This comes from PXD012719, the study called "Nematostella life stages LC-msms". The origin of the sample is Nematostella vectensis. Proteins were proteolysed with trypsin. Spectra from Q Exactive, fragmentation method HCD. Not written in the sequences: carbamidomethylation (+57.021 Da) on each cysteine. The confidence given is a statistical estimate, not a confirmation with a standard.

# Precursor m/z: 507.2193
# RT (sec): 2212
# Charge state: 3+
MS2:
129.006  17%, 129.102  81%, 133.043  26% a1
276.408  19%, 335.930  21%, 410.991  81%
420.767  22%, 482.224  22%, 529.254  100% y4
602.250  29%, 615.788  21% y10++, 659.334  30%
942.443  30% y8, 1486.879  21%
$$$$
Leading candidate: CECKPQTSPCPR, 90%
Chemical formula: C59H98N20O21S3 | Calculated mass: 1518.6378 Da | Precursor mass error: -1.1 ppm | Protein match: Platelet-derived growth factor (PDGF) family profile domain-containing protein (NEMVEDRAFT_v1g239536, A7RN76) | Order not shown by the fragments: C1-E2, C3-K4, P5-S8, P9-R12